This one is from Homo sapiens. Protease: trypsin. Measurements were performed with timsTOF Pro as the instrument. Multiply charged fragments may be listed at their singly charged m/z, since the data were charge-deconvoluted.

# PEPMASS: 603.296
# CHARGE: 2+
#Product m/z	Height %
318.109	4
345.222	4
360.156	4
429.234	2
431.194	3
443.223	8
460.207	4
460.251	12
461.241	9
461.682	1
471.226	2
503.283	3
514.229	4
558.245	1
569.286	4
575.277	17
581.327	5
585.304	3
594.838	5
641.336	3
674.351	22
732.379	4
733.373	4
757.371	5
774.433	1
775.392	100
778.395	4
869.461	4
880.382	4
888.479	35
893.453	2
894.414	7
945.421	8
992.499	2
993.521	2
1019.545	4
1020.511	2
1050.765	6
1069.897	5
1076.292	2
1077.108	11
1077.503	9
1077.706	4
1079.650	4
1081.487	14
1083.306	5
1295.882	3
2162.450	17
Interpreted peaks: 345.222 (y3 +GIR) | 460.251 (y4 +D) | 575.277 (y5 +D) | 674.351 (y6 +V) | 775.392 (y7 +T) | 888.479 (y8 +I) | 318.109 (b3 +DAM) | 431.194 (b4 +I) | 443.223 (y4-NH3) | 558.245 (y5-NH3) | 757.371 (y7-H2O) | 514.229 (b5-H2O) | 429.234 (int ITVD)
Interpretation: DAMITVDDGIR
Conf.: secure, 99%
Mods: none
Cleavages seen: 6 of 10
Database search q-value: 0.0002
Source protein: Epidermal growth factor receptor kinase substrate 8 (EPS8, Q12929)
Location: 79-89
Order taken from the database: D1-M3, G9-R11